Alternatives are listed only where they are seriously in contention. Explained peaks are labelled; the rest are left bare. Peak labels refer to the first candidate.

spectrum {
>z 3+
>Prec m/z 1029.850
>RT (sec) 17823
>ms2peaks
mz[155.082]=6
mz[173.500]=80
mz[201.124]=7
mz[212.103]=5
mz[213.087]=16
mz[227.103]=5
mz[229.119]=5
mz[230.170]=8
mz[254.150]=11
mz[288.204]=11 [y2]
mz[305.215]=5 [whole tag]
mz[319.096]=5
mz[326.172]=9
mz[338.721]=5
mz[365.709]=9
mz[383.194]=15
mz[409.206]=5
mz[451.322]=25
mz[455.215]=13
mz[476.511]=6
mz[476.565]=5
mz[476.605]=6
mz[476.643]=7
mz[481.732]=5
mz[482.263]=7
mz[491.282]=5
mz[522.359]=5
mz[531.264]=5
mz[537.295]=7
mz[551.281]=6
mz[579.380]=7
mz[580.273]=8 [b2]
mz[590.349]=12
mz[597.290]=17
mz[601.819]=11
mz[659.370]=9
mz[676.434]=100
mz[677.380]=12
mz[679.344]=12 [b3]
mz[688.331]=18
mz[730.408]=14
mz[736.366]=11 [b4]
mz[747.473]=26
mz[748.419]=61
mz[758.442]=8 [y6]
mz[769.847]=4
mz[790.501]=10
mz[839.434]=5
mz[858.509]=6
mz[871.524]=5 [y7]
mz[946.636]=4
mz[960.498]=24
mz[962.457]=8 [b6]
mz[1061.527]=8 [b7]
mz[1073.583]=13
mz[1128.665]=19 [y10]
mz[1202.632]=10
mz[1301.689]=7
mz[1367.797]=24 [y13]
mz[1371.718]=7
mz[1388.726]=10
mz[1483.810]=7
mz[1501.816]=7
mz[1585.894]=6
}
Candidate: (+304.21)-DC(+57.02)VGPEVENAC(+57.02)ANPAAGTVILLEN(+0.98)LR [leaning, 80%]

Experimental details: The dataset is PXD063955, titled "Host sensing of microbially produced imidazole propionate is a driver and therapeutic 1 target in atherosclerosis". The sample analysed here came from Mus musculus. Enzyme: trypsin. Spectra from Orbitrap Fusion, fragmentation method HCD.